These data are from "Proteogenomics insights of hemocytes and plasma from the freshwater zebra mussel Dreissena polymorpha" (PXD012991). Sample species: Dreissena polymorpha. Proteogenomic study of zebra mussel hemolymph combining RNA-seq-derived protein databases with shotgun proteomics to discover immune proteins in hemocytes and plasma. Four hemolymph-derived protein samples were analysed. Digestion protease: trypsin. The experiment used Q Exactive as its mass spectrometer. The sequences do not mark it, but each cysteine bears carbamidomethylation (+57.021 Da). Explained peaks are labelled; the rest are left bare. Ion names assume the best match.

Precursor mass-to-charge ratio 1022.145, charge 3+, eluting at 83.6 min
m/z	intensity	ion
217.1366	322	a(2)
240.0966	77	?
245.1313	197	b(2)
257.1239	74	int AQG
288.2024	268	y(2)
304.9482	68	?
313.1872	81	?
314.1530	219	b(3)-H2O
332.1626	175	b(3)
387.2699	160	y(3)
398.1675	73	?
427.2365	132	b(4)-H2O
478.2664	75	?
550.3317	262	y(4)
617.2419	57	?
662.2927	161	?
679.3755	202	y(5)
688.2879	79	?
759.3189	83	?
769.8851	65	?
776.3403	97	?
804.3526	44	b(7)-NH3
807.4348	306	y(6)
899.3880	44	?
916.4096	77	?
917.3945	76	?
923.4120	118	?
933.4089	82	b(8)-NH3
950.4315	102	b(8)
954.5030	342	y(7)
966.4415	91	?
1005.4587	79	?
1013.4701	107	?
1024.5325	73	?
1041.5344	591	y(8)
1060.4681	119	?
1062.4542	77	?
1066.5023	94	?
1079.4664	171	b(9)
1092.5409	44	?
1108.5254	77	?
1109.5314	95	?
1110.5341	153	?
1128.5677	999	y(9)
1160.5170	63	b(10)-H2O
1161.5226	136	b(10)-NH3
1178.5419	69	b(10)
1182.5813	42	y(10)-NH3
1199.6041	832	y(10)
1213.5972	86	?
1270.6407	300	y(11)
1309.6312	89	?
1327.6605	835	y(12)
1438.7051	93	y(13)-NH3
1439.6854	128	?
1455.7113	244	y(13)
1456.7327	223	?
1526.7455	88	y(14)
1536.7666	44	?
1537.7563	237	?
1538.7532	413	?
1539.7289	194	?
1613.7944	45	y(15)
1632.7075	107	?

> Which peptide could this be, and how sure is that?
  MISLFDNEEVGSESAQGAASSFQEYVLR | 0.99

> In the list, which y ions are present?
y2, y3, y4, y5, y6, y7, y8, y9, y10, y11, y12, y13, y14 and y15.

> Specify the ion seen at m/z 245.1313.
m/z 245.1313 corresponds to b(2), i.e. the first 2 residues (MI), charge 1+.